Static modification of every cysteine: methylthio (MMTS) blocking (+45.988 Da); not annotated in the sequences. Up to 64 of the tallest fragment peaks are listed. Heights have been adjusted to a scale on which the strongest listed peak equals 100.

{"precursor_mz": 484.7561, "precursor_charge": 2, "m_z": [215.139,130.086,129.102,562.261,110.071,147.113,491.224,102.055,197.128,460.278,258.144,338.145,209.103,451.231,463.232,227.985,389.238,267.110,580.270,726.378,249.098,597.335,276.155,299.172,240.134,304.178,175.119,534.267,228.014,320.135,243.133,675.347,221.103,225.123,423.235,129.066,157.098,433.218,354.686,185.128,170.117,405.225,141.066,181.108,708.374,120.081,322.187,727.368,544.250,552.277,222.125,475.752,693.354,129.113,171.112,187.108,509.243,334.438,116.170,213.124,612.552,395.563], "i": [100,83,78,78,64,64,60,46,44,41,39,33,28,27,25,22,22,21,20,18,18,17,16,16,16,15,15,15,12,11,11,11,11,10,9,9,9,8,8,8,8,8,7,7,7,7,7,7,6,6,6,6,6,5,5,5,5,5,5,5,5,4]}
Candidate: ELEHALEK, 0.99
Error: +0.2 ppm | Bonds covered: 6 of 7 | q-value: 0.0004 | Precursor neutral mass: 967.498 Da
Annotation: 147.113 [y(1) +K]; 276.155 [y(2) +E]; 389.238 [y(3) +L]; 460.278 [y(4) +A]; 597.335 [y(5) +H]; 299.172 [y(5)^2]; 726.378 [y(6) +E]; 243.133 [b(2) +EL]; 509.243 [b(4) +EH]; 580.270 [b(5) +A]; 693.354 [b(6) +L]; 129.102 [y(1)-H2O]; 130.086 [y(1)-NH3]; 258.144 [y(2)-H2O]; 222.125 [y(4)-NH3^2]; 708.374 [y(6)-H2O]; 354.686 [y(6)-H2O^2]; 225.123 [b(2)-H2O]; 491.224 [b(4)-H2O]; 562.261 [b(5)-H2O]; 675.347 [b(6)-H2O]; 102.055 [a(1)]; 215.139 [a(2)]; 552.277 [a(5)]; 475.752 [p-H2O^2]; 181.108 [internal HA-CO]; 185.128 [internal AL]; 209.103 [internal HA]; 249.098 [internal EH-H2O]; 267.110 [internal EH]; 320.135 [internal EHA-H2O]; 322.187 [internal HAL]; 338.145 [internal EHA]; 451.231 [internal LEHA]; 110.071 [imm H]

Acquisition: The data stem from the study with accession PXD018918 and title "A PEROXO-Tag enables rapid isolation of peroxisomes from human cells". Sample organism: Homo sapiens. Sample conditions: strain: HEK293T; material: whole-cell lysate; extract: none (whole-cell digest); pool: Control-PEROXO and HA-PEROXO cells combined, high pH fractionated. Enzymatic digestion was performed using trypsin. What were the spectra measured on? Q Exactive HF-X.